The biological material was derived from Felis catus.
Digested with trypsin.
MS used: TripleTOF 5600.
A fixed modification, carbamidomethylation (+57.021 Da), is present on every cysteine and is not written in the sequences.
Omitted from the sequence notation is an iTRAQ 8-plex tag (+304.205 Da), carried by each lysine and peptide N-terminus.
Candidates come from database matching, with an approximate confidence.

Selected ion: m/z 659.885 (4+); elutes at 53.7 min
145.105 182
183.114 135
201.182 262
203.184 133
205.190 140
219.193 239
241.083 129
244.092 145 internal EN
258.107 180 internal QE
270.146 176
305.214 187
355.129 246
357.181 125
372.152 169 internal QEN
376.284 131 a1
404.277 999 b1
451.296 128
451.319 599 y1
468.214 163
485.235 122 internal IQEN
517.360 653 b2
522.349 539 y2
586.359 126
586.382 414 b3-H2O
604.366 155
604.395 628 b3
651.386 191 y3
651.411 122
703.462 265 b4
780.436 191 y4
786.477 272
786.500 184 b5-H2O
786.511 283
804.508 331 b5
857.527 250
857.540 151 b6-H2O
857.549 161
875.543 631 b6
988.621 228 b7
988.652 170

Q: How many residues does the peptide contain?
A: The peptide is 19 residues long.

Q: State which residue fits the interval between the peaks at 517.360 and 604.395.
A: Spacing 87.035 -> serine (S), residue mass 87.032.

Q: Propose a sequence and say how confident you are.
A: VLSVTAIQENLISALEEAK
Confidence in the match: high, 99%

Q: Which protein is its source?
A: Trifunctional purine biosynthetic protein adenosine-3 (GART, A0ABI7YY15), residues 386 to 404.

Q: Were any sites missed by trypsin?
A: The peptide contains none.

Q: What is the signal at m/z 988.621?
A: The ion b7 gives the peak at m/z 988.621; it corresponds to the first 7 residues (VLSVTAI), charge 1+.

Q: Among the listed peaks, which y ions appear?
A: y1, y2, y3 and y4.